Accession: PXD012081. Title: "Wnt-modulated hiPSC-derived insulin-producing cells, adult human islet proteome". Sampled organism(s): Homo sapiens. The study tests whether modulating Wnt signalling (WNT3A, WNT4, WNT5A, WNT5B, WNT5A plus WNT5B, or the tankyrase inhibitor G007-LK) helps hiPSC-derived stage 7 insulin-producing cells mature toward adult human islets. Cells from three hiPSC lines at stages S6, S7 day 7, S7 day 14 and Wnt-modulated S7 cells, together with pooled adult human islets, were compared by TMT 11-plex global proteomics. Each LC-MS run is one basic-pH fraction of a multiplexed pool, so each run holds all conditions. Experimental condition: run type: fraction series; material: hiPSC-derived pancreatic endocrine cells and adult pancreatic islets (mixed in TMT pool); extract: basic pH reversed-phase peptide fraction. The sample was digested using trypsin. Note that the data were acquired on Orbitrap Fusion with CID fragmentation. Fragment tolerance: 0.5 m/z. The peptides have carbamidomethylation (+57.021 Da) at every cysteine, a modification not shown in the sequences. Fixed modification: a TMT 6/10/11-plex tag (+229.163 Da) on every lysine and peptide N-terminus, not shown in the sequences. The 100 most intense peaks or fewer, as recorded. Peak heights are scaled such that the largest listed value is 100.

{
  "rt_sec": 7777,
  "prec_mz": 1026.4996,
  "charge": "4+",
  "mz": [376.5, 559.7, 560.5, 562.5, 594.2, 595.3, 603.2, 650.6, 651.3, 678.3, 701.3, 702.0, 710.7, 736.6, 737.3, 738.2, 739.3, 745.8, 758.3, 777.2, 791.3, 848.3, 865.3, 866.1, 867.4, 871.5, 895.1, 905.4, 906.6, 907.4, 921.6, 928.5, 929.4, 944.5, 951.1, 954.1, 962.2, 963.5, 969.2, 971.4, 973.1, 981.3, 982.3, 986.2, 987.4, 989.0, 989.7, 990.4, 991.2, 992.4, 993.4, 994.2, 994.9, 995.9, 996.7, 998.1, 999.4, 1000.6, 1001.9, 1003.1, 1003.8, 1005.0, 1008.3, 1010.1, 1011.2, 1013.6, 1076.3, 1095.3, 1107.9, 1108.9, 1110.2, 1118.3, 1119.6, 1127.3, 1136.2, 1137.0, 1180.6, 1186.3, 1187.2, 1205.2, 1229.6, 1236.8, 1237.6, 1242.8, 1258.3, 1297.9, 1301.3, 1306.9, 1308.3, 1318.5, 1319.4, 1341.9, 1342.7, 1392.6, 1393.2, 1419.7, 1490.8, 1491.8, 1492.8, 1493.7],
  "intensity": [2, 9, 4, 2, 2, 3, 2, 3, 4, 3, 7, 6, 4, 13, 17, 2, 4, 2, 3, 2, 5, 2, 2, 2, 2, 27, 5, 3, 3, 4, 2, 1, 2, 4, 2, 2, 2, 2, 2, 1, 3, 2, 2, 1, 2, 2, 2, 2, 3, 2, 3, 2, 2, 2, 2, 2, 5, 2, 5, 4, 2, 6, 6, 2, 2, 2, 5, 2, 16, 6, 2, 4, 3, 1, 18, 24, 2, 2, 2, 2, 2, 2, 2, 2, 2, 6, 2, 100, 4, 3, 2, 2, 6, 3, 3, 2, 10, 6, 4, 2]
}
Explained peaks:
  1137.0 y(21)(2+)
  1306.9 y(25)(2+)
  1342.7 y(26)(2+) +A
  1393.2 y(27)(2+) +T
  678.3 b(4)
  791.3 b(5) +L
  905.4 b(7) +GG
  559.7 b(9)(2+) +NV
  1318.5 b(11) +SL
  1419.7 b(12) +T
  1490.8 b(13) +A
  1319.4 b(11) isotope
  1491.8 b(13) isotope
Top candidate: GDEFLGGNVSLTAPGSVGPPDESHPGSSDSSASQ(+0.98)SSVK
Conf.: 55%
Could also be: GDEFLGGNVSLTAPGSVGPPDESHPGSSDSSASQSSVK as its M+1 isotope - 20%; GDEFLGGN(+0.98)VSLTAPGSVGPPDESHPGSSDSSASQSSVK - 10%
Observed mass: 4101.969 Da